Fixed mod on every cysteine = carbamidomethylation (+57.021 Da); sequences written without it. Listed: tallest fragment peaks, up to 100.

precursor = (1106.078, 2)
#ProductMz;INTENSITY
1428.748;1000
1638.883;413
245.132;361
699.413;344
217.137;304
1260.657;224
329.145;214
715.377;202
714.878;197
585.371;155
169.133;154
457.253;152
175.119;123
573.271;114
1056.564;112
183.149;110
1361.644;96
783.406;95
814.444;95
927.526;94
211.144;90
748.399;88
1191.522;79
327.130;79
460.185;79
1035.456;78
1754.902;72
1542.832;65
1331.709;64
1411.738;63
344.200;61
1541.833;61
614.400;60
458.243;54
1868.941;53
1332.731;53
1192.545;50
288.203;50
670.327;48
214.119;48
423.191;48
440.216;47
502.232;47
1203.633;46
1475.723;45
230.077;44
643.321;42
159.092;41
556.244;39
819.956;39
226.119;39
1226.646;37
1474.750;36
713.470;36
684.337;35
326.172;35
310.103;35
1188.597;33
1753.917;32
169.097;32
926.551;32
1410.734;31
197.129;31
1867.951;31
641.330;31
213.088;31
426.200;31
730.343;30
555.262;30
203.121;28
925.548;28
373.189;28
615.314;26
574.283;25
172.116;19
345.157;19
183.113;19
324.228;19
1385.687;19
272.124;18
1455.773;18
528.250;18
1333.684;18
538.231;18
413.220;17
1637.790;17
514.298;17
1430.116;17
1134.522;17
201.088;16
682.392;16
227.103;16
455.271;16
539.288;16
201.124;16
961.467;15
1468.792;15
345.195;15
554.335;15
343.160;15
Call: LMVNDPLPAGFEIDNPSLLR - 99%
PTMs: none; Protein's organism: Ruegeria pomeroyi; Neutral mass: 2210.141 Da; Residues the ladder does not order: L1-M2, P8-A9, P16-L18
Assigned peaks: 1428.748 y13, 1638.883 y15, 245.132 b2, 699.413 y6, 217.137 a2, 1260.657 y11, 329.145 int VND, 715.377 y13^2 13C, 714.878 y13^2, 585.371 y5, 175.119 y1, 573.271 b5, 1056.564 y9, 183.149 int PL-CO, 783.406 b7, 814.444 y7, 927.526 y8, 211.144 int PL, 327.130 int NDP, 460.185 int MVND, 1542.832 y14 13C, 344.200 b3, 1541.833 y14, 458.243 b4, 1868.941 y17 13C, 288.203 y2, 670.327 b6, 214.119 int VN, 440.216 int NDPL, 502.232 int PAGFE, 1203.633 y10, 230.077 int ND, 556.244 b5-NH3, 226.119 int PAG, 326.172 int DPL, 1753.917 y16, 169.097 int PA, 1410.734 y13-H2O, 1867.951 y17, 213.088 int DP, 426.200 int VNDP, 555.262 b5-H2O, 373.189 int PAGF, 615.314 int PAGFEI, 345.157 int MVN, 183.113 int SL-H2O, 682.392 y6-NH3, 201.124 int SL, 343.160 int IDN

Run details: Organisms in this study: Alteromonas macleodii and Ruegeria pomeroyi DSS-3. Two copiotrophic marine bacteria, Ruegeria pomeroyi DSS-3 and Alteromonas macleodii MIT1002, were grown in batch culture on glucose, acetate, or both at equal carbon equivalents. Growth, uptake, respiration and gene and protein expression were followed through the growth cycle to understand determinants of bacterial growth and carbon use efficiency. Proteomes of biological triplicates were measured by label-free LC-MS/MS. Sample conditions: strain: DSS-3; material: cells; medium: glucose + acetate. The enzyme used for digestion was trypsin. The instrument was Orbitrap Fusion.